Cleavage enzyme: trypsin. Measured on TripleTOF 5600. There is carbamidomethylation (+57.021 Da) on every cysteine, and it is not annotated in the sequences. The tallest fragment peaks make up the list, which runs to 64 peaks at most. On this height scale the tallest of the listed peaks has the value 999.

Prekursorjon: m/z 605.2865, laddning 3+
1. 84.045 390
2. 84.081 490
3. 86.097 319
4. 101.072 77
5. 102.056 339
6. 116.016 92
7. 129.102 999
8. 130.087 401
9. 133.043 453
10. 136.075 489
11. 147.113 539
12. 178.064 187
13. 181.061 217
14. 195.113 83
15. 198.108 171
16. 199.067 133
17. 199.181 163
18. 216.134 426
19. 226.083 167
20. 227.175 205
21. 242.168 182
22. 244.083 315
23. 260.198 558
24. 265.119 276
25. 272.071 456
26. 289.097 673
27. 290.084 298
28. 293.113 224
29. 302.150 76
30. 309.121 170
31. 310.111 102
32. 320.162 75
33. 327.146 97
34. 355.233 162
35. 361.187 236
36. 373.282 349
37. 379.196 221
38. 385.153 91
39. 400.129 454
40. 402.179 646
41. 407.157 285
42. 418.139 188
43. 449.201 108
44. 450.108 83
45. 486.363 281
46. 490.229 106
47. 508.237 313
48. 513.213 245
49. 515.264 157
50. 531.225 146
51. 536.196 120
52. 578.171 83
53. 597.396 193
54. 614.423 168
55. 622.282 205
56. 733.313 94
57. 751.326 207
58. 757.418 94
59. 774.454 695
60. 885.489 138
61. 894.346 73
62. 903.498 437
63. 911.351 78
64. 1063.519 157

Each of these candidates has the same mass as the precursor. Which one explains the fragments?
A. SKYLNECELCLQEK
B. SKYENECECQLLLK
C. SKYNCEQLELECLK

Result: B, SKYENECECQLLLK.

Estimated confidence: almost certain
Ions assigned: 84.05 (immonium E-H2O), 84.08 (immonium K-NH3), 86.10 (immonium L/I), 101.07 (immonium Q), 102.06 (immonium E), 129.10 (y1-H2O), 130.09 (y1-NH3), 133.04 (immonium C(cam)), 136.08 (immonium Y), 147.11 (y1), 199.18 (internal LL-CO), 216.13 (b2), 227.18 (internal LL), 260.20 (y2), 265.12 (internal YE-CO), 289.10 (internal CQ), 293.11 (internal YE), 355.23 (internal QLL), 361.19 (b3-H2O), 373.28 (y3), 379.20 (b3), 400.13 (internal ECQ-H2O), 402.18 (internal CQL), 407.16 (internal YEN), 418.14 (internal ECQ), 450.11 (internal CEC), 486.36 (y4), 490.23 (b4-H2O), 508.24 (b4), 515.26 (internal CQLL), 531.23 (internal ECQL), 536.20 (internal YENE), 578.17 (internal CECQ), 597.40 (y5-NH3), 614.42 (y5), 622.28 (b5), 733.31 (b6-H2O), 751.33 (b6), 757.42 (y6-NH3), 774.45 (y6), 885.49 (y7-H2O), 903.50 (y7), 911.35 (b7), 1063.52 (y8)